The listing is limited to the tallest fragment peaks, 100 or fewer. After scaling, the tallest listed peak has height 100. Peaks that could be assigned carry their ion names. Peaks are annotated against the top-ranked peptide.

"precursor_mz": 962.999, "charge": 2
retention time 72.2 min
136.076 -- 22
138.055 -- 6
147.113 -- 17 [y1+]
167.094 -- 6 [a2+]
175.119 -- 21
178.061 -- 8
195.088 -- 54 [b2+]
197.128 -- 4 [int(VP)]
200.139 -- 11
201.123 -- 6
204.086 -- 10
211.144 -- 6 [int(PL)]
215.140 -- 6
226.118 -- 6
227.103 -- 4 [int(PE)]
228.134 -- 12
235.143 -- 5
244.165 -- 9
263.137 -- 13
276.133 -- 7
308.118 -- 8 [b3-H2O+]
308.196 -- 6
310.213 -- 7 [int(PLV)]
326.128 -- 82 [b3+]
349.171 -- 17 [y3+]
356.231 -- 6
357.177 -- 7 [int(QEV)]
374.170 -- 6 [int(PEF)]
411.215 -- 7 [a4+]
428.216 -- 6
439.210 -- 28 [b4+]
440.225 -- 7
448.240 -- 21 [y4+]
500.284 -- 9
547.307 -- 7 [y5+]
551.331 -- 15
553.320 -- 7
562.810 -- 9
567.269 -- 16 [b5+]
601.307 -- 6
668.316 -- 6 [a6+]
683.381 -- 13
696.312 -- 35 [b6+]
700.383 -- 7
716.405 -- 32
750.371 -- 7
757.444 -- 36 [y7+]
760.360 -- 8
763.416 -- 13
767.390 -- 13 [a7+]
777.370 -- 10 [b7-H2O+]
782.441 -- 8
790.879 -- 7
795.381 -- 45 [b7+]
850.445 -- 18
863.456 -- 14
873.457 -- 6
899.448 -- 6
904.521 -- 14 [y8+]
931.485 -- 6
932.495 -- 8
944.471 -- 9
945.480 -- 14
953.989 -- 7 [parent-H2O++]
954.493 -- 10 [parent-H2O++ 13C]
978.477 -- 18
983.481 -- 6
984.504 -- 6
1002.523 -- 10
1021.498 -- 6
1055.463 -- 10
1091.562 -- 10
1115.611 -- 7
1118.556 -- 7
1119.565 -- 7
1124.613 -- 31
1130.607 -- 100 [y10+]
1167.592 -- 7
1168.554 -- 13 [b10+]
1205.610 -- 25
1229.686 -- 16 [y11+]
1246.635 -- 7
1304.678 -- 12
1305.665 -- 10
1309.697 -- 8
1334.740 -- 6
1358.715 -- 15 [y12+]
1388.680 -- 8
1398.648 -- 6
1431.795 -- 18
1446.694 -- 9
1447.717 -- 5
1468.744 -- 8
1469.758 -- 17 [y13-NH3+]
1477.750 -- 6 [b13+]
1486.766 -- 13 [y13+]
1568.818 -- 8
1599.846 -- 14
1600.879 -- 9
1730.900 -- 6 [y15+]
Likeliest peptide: GHMIQEVPEFPLVVSDK - 0.99
Elemental formula: C87H137N21O26S
Monoisotopic mass: 1923.9764 Da
From protein: Large ribosomal subunit protein uL4 C-terminal domain-containing protein (100114585, A0A7M7G9F4)
Organism: Nasonia vitripennis
Neutral mass: 1923.983 Da

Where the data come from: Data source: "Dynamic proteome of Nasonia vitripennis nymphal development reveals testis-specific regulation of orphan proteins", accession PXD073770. Sample organism: Nasonia vitripennis. Cleaved with trypsin. Instrument for these spectra: Q Exactive HF.